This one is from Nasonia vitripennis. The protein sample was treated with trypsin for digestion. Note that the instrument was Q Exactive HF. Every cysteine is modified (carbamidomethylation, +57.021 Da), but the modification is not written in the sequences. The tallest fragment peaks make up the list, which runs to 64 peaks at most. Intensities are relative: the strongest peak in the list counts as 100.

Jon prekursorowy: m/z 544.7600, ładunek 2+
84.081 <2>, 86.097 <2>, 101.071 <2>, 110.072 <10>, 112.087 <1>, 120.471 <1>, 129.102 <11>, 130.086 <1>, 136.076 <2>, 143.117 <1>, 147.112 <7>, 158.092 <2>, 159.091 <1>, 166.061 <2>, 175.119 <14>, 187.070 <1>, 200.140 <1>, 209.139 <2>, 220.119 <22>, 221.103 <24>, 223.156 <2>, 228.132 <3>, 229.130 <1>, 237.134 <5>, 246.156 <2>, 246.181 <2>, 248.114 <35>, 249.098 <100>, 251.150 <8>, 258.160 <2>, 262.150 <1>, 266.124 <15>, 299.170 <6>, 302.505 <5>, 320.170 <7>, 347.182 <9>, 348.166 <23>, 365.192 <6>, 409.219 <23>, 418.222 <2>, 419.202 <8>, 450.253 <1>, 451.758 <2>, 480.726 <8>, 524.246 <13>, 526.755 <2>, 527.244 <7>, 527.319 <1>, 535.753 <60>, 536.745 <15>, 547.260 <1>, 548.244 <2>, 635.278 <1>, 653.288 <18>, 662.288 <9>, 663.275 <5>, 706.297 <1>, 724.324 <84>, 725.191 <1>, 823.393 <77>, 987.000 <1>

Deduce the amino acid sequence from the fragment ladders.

Converting the precursor at m/z 544.7600 (2+) to neutral mass gives 1087.505 Da.

y ladder, starting at 19.018 for water plus a proton, read from the C-terminus:
y1 175.119: +156.101 = R
y2 246.156: +71.037 = A
y3 409.219: +163.063 = Y
y4 524.246: +115.027 = D
y5 653.288: +129.042 = E
y6 724.324: +71.036 = A
y7 823.393: +99.069 = V
Gap between the last y ion and the whole peptide (MH+): 265.12 = a gap consistent with H + Q

The b ions, taken from the N-terminus, build up from a proton (1.007):
b2 266.124: +265.117 = a gap consistent with H + Q
b3 365.192: +99.068 = V

These steps get as far as [gap 265.117]VAEDYAR, leaving the gaps open.

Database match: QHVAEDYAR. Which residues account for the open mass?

The gap of 265.117 is QH, calculated 265.117.
Its calculated mass is 1087.505 Da, and the precursor gives 1087.505.

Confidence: very high
Peak assignments: a1 (101.071), imm H (110.072), imm R-NH3 (112.087), imm Y (136.076), y1-NH3 (158.092), y1 (175.119), int. HV-CO (209.139), y2-NH3 (229.130), int. HV (237.134), y2 (246.156), b2-H2O (248.114), b2-NH3 (249.098), b2 (266.124), b3-H2O (347.182), b3-NH3 (348.166), b3 (365.192), y3 (409.219), b4-H2O (418.222), b4-NH3 (419.202), y8++ (480.726), y4 (524.246), precursor-H2O++ (535.753), b5-H2O (547.260), b5-NH3 (548.244), y5-H2O (635.278), y5 (653.288), b6-H2O (662.288), b6-NH3 (663.275), y6 (724.324), y7 (823.393)